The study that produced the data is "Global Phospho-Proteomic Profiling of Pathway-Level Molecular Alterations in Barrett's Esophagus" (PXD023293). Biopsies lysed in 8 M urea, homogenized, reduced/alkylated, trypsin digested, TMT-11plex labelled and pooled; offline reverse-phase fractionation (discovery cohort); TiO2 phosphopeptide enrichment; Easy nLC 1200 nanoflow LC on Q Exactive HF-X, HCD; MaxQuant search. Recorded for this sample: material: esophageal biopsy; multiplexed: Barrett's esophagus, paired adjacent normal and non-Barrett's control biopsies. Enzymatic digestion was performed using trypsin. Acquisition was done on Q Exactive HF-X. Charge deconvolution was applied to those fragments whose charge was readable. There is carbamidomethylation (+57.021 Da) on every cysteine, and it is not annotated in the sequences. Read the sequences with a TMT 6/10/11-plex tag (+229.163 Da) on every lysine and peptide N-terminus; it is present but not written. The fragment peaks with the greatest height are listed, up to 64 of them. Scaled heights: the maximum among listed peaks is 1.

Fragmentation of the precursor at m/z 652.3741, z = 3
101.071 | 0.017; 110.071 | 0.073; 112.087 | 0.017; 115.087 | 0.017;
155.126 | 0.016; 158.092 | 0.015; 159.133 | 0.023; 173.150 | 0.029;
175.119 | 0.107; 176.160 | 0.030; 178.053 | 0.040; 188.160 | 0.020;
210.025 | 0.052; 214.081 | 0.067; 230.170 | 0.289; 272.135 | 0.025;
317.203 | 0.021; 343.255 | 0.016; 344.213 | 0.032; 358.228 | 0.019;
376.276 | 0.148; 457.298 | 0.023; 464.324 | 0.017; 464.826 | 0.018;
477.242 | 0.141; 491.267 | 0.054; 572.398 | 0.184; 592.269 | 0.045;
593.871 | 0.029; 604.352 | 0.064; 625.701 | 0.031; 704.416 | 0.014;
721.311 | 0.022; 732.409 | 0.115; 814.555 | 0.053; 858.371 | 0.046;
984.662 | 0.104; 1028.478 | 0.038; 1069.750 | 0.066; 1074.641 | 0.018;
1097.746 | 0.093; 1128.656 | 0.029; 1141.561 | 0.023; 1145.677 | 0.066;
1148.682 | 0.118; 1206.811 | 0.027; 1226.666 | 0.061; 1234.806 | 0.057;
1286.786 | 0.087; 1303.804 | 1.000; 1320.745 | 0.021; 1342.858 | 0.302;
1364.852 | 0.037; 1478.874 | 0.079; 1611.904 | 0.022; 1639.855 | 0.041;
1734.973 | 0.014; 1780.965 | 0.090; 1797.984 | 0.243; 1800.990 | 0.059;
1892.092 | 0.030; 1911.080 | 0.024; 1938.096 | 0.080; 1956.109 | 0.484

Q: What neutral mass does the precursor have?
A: Evaluating 3 × (m/z − 1.00728) gives 1954.100 Da.

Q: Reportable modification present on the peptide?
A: No modifications to list.

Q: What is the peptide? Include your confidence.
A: NLKLGIHEDSTNR
Estimated probability: 99%

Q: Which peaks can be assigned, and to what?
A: 110.071 = Imm-H, 112.087 = Imm-R-17, 158.092 = y1-17, 175.119 = y1, 230.170 = whole tag, 272.135 = y2-17, 344.213 = b1, 457.298 = b2, 464.324 = b4(2+), 464.826 = b4(2+) isotope, 477.242 = y4, 592.269 = y5, 721.311 = y6, 814.555 = b3, 858.371 = y7, 984.662 = b5, 1028.478 = y9, 1069.750 = a6, 1097.746 = b6, 1141.561 = y10, 1206.811 = a7, 1234.806 = b7, 1478.874 = b9, 1611.904 = y12

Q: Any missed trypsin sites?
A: 1, C-terminal to K3.

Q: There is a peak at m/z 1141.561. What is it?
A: The peak at m/z 1141.561 comes from y10, that is, the last 10 residues (LGIHEDSTNR), charge 1+.

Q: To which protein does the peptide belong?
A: Heat shock protein HSP 90-beta (HSP90AB1, P08238), residues 436 to 448.